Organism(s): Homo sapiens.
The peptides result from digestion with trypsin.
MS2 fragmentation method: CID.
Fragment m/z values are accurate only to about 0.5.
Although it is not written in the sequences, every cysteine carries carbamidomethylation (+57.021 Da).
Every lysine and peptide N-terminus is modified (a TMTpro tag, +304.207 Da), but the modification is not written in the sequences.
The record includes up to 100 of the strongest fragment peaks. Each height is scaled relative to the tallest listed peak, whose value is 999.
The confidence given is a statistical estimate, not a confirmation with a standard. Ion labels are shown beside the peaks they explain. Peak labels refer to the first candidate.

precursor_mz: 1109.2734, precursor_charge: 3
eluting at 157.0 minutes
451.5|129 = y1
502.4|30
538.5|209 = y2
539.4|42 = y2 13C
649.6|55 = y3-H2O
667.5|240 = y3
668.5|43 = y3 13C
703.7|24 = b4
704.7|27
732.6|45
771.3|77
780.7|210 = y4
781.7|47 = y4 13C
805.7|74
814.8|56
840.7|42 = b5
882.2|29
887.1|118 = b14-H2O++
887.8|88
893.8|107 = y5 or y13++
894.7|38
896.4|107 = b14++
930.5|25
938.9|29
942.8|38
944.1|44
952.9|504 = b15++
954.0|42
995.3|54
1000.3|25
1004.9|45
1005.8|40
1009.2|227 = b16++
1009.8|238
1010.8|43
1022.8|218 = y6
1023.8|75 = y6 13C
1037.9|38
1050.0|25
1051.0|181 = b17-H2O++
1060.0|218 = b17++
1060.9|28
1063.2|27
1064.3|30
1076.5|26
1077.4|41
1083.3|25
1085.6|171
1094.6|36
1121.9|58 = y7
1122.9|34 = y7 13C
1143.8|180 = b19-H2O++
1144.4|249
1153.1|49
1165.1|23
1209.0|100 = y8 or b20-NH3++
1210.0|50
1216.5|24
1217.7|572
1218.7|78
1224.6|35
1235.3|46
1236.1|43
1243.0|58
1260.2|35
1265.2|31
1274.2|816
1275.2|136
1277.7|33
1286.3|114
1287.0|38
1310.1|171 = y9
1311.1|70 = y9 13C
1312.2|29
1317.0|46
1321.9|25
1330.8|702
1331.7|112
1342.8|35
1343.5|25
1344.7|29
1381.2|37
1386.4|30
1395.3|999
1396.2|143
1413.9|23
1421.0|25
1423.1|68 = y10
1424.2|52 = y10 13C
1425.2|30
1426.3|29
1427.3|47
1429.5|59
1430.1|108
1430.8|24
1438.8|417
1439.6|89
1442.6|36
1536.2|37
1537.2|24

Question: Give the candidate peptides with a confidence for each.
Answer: EAVVHGLNESEASYLITSVELLESK
Posterior probability: 99%